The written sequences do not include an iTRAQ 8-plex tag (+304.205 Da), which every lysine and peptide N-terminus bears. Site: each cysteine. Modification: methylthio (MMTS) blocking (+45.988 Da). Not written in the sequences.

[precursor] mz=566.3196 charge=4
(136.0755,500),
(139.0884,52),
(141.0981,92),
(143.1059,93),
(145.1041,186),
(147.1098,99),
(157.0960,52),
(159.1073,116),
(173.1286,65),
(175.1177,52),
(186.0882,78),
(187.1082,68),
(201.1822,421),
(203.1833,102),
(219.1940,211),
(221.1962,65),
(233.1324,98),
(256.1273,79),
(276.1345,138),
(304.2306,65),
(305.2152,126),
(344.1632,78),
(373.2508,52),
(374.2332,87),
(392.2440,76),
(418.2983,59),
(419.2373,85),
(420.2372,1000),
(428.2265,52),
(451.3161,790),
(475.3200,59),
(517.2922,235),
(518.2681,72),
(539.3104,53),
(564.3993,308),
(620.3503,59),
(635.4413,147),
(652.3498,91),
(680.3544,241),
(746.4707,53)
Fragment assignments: y1 +K = 451.3161, y2 +L = 564.3993, y3 +A = 635.4413, b1 +D = 420.2372, b2 +P = 517.2922, b3 +Y = 680.3544, y4-NH3 = 746.4707, a1 = 392.2440, a3 = 652.3498, GQ internal = 186.0882, SV internal = 187.1082, FQ internal = 276.1345, Imm-Y = 136.0755
Suggested sequence: DPYTGQSVSLFQALK
Confidence: 90%
Other contenders: none
Mods: only the fixed ones
Theoretical neutral mass: 2261.2517 Da
Mass error: -1.1 ppm
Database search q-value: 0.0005
Protein match: Plectin (PLEC, Q15149)
Residues: 3244-3258
Observed mass: 2261.249 Da
Residues the ladder does not order: T4-Q12

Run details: The analysed material came from Homo sapiens. The proteins had been digested by trypsin. Which instrument? TripleTOF 5600.